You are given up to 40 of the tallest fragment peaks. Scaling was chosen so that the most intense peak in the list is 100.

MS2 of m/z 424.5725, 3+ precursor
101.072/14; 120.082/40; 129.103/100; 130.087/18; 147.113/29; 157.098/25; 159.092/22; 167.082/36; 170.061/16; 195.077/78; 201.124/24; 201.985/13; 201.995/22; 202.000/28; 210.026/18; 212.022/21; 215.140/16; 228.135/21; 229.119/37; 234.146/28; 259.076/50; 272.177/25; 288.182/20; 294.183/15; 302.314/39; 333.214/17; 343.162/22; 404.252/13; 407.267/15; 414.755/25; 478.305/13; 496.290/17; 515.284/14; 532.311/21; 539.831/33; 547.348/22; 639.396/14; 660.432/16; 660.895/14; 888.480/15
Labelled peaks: 129.10 a2, 147.11 y1, 234.15 y2, 157.10 b2, 343.16 internal-VQD, 532.31 y5, 130.09 y1-NH3, 333.21 y3, 888.48 y8, 101.07 imm(Q), 515.28 y5-NH3, 404.25 y4
Putative peptide: GVVQDLQQAVSK
Confidence: almost certain, 99%
Could also be: none in contention
PTMs: none
Elemental formula: C54H94N16O19
Share of listed intensity explained: 31%
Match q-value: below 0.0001
Neutral mass: 1270.696 Da
Residues whose order the peaks leave open: G1-V2, V3-Q4, D5-Q7

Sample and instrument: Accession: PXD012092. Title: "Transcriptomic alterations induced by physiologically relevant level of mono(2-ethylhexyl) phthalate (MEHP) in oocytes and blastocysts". The sample comes from Bos taurus. Experimental condition: material: in vitro matured oocytes (pool of 200). Digestion: trypsin. Note that the instrument was Q Exactive.